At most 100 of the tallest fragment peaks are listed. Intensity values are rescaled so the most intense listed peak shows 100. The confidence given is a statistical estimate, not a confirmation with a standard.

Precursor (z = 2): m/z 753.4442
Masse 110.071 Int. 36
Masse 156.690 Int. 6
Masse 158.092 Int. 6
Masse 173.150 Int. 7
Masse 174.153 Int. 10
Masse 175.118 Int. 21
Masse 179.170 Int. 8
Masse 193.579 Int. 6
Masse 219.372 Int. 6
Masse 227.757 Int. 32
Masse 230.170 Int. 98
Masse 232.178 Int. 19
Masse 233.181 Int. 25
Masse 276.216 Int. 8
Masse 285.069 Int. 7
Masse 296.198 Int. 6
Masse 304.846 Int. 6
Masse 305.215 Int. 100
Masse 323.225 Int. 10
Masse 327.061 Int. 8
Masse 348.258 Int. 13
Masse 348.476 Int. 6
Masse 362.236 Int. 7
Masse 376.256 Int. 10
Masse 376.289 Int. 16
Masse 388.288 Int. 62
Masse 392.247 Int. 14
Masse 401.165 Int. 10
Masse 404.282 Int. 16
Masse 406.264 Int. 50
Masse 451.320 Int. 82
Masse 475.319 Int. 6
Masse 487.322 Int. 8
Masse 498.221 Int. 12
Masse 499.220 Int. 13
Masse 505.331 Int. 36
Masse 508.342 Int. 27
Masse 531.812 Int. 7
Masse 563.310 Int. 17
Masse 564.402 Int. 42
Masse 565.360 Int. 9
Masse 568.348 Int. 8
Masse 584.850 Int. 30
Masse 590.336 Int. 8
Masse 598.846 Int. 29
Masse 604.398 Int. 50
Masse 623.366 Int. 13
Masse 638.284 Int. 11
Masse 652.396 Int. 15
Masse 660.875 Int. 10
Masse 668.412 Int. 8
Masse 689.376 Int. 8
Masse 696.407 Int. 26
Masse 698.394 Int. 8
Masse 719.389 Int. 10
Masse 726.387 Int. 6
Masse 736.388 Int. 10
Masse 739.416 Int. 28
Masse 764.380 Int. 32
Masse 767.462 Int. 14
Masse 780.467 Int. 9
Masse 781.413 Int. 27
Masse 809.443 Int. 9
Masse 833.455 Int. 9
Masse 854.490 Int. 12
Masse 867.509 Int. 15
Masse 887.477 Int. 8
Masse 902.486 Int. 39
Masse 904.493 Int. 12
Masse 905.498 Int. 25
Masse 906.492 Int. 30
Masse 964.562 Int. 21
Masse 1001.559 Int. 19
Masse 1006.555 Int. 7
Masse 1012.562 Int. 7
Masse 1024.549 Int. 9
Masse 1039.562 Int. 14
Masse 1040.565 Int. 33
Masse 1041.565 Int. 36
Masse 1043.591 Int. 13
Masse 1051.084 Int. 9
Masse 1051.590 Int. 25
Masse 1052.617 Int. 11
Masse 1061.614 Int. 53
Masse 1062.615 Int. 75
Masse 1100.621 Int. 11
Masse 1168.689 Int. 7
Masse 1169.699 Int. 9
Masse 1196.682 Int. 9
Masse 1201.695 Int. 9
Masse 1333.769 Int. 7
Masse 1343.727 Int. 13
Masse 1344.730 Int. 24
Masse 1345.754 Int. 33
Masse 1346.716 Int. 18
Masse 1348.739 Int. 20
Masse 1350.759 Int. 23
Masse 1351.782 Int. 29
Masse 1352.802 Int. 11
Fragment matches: 451.320: y1 +K(tmtpro); 565.360: y2 +N; 652.396: y3 +S; 739.416: y4 +S; 902.486: y5 +Y; 1001.559: y6 +V; 1100.621: y7 +V; 406.264: b1 +(tmtpro)-T; 505.331: b2 +V; 604.398: b3 +V; 767.462: b4 +Y; 854.490: b5 +S; 487.322: b2-H2O; 305.215: cleaved tag
ID: (tmtpro)-TVVYSSNK(tmtpro) (0.99)
Modified residues: a TMTpro tag on the N-terminus and a TMTpro tag on K8; Calculated monoisotopic mass: 1504.8746 Da; Precursor error: -0.5 ppm; Matched intensity: 24%; Bond coverage: 7 of 7; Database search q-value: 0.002; Precursor neutral mass: 1504.874 Da; Residues the ladder does not order: none

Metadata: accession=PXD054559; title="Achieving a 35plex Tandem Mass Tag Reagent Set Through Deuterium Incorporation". Sampled organism(s): Homo sapiens. The digesting enzyme was trypsin. The spectra were recorded with HCD fragmentation.